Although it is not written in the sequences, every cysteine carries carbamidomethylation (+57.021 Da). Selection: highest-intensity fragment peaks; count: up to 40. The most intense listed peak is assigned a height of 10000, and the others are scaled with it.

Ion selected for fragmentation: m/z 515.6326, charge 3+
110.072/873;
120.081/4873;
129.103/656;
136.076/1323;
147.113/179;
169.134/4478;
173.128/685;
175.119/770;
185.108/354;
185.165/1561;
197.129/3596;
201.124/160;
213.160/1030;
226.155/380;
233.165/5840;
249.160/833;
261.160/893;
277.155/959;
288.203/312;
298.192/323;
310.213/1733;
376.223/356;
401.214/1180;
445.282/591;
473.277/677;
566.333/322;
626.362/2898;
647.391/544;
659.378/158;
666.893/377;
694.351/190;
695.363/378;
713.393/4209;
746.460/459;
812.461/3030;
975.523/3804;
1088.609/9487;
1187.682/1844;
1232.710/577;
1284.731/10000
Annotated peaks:
175.119: y1 +R
401.214: y3 +PE
626.362: y5 +PK
713.393: y6 +S
812.461: y7 +V
975.523: y8 +Y
1088.609: y9 +L
1187.682: y10 +V
1284.731: y11 +P
261.160: b2 +FI
233.165: a2
169.134: int. PV-CO
185.165: int. VL-CO
197.129: int. PV
213.160: int. VL
226.155: int. PK
249.160: int. LY-CO
277.155: int. LY
310.213: int. IPV
376.223: int. VLY
473.277: int. PVLY
659.378: int. PVLYVS
120.081: F immonium
136.076: Y immonium
Candidate peptides:
  FIPVLYVSPKPER (high, 99%)
Calculated mass: 1543.8762 Da
Precursor mass error: -0.2 ppm
Share of listed intensity explained: 90%
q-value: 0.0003
Protein: Uncharacterized protein (NEMVEDRAFT_v1g244012, A7SAP7)
Species: Nematostella vectensis
Observed mass: 1543.876 Da
Residues whose order the peaks leave open: F1-I2, P9-K10, P11-E12

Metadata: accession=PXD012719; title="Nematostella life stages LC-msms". The sample material stems from Nematostella vectensis. Digest: trypsin. The mass spectrometer used for acquisition was Q Exactive. The peak lists were processed by MaxQuant, which moves fragments of known charge to their 1+ m/z.